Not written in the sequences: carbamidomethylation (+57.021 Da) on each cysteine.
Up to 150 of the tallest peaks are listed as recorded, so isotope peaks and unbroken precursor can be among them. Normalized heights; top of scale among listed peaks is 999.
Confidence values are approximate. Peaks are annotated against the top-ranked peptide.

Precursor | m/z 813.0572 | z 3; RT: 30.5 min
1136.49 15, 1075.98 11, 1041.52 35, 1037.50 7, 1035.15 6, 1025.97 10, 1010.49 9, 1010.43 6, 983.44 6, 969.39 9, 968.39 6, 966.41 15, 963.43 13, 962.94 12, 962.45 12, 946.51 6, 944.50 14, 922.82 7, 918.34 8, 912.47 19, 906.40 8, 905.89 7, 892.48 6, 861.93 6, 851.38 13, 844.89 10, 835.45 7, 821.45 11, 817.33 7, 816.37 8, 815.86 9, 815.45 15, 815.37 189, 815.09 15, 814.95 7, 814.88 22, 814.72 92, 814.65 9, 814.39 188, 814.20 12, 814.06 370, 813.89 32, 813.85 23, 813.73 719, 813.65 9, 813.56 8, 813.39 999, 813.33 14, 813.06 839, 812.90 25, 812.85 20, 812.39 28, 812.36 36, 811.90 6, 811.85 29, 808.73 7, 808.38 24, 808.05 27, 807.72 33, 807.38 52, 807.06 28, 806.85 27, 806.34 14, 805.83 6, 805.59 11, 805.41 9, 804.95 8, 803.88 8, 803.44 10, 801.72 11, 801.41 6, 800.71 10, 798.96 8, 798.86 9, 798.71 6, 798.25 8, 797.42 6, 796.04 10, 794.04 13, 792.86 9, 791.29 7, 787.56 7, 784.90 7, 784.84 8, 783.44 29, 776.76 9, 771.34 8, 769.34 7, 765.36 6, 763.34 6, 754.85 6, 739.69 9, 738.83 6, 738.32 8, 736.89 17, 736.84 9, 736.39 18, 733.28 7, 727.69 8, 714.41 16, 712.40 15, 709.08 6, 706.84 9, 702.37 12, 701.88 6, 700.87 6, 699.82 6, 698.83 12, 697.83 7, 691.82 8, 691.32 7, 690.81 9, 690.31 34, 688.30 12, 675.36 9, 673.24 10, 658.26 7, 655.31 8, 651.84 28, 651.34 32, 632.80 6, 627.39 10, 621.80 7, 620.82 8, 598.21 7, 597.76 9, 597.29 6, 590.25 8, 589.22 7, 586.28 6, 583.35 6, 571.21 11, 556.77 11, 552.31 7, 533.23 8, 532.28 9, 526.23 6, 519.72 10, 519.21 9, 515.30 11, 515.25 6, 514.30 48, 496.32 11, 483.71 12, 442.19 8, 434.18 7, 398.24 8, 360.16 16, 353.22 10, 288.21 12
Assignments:
* 288.21 = y2 +IR
* 514.30 = y4 +PE
* 627.39 = y5 +I
* 714.41 = y6 +S
* 815.45 = y7 +T
* 944.50 = y8 +E
* 651.34 = y11²⁺ +KDN
* 700.87 = y12²⁺ +V
* 736.39 = y13²⁺ +A
* 688.30 = b5
* 851.38 = b6 +Y
* 966.41 = b7 +D
* 483.71 = b7²⁺
* 519.21 = b8²⁺ +A
* 1136.49 = b9 +V
* 632.80 = b10²⁺ +K
* 690.31 = b11²⁺ +D
* 905.89 = b15²⁺
* 962.45 = b16²⁺ +I
* 1041.52 = y9-NH3
* 784.90 = y14-H2O²⁺
* 738.32 = b12-H2O²⁺
* 807.06 = precursor-H2O³⁺
* 807.38 = precursor-NH3³⁺
* 813.06 = precursor³⁺
* 515.30 = y4+i
* 651.84 = y11²⁺+i
* 690.81 = b11²⁺+i
* 736.89 = y13²⁺+i
* 807.72 = precursor-NH3³⁺+i
* 808.05 = precursor-NH3³⁺+2i
* 808.38 = precursor-NH3³⁺+3i
* 813.39 = precursor³⁺+i
* 813.73 = precursor³⁺+2i
* 814.06 = precursor³⁺+3i
* 962.94 = b16²⁺+i
Leading candidate: RDWTEYDAVKDNETSIPEIR
P(correct): 99%
Mods: none; Calculated mass: 2436.1557 Da; Precursor mass error: -2.4 ppm; Matched intensity: 69%; Protein: asparagine synthase (glutamine-hydrolyzing) (asnB_2, A0A1G5EHP0); Location: 194-213; Observed mass: 2436.150 Da; Order not shown by the fragments: R1-E5, P17-E18, I19-R20

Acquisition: The biological material was derived from Flavobacterium sp. F52. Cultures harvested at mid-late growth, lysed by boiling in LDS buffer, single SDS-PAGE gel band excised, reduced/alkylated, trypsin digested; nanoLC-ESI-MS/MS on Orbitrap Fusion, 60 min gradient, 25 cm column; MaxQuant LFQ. Recorded for this sample: strain: DSM2064 (UW101); material: whole cells; medium: minimal A medium with xyloglucan. Proteins were subjected to digestion with trypsin. Instrument | Orbitrap Fusion.